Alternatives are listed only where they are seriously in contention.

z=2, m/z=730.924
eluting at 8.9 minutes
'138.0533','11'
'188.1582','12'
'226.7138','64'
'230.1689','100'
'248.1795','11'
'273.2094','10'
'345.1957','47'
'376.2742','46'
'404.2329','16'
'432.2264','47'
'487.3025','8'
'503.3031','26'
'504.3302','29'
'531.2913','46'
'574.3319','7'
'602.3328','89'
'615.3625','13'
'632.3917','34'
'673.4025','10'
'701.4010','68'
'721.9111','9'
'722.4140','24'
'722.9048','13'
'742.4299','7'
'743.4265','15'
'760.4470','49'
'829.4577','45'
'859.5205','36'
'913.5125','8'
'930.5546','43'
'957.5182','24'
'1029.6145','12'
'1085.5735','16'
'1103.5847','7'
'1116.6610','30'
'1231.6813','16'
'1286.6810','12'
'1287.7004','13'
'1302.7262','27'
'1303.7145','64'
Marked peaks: 376.2742 y1 +K[+229.1629], 504.3302 y2 +Q, 632.3917 y3 +Q, 760.4470 y4 +Q, 859.5205 y5 +V, 930.5546 y6 +A, 1029.6145 y7 +V, 1116.6610 y8 +S, 345.1957 b1 +[+229.1629]-D, 432.2264 b2 +S, 531.2913 b3 +V, 602.3328 b4 +A, 701.4010 b5 +V, 829.4577 b6 +Q, 957.5182 b7 +Q, 1085.5735 b8 +Q, 487.3025 y2-17, 615.3625 y3-17, 742.4299 y4-18, 743.4265 y4-17, 404.2329 a2, 503.3031 a3, 574.3319 a4, 673.4025 a5, 721.9111 precursor-18^2, 722.4140 precursor-17^2, 230.1689 tag ion, 722.9048 precursor-17^2 iso1
Putative peptide: [+229.1629]-DSVAVQQQK[+229.1629] (confidence 99%)
Modified residues: a TMT 6/10/11-plex tag on the N-terminus and a TMT 6/10/11-plex tag on K9 | Calculated mass: 1459.8400 Da | Matched intensity: 78% | Observed mass: 1459.833 Da | Order not fixed by the main ion series: none

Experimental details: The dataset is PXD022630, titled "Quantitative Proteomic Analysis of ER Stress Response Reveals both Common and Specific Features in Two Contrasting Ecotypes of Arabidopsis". Sample origin: Arabidopsis thaliana. Conditions of this sample: material: whole seedlings. Proteins were cut into peptides with trypsin. Instrument: Q Exactive (fragmentation by HCD).